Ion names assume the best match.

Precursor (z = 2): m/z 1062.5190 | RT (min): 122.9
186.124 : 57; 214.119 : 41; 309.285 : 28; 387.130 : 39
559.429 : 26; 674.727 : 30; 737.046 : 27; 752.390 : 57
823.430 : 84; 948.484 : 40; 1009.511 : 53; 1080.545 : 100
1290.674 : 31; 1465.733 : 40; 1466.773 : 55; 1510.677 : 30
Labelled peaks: 752.390 y_8, 823.430 y_9, 1009.511 y_10, 1080.545 y_11, 1465.733 y_15, 214.119 b_2, 186.124 a_2
Suggested sequence: NVTDTQGNTIAWASGGTVGFK [good]
Modified residues: none; Precursor mass error: -2.3 ppm; Cleavages seen: 6 of 20; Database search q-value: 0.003; Taxon: Aquifex aeolicus; Peptide ends: one end was not made by the enzyme; Order not fixed by the main ion series: N1-V2, T3-Q6, G7-I10, S14-K21

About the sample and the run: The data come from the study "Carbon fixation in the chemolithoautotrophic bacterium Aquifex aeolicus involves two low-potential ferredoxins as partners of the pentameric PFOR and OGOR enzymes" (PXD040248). Sample: Aquifex aeolicus. Conditions of this sample: strain: VF5; material: cells; medium: SME mineral medium with thiosulfate under H2/CO2; time: late exponential phase; extract: total protein extract (5% SDS), S-Trap digestion. The digestion used trypsin. These are HCD spectra acquired on Q Exactive.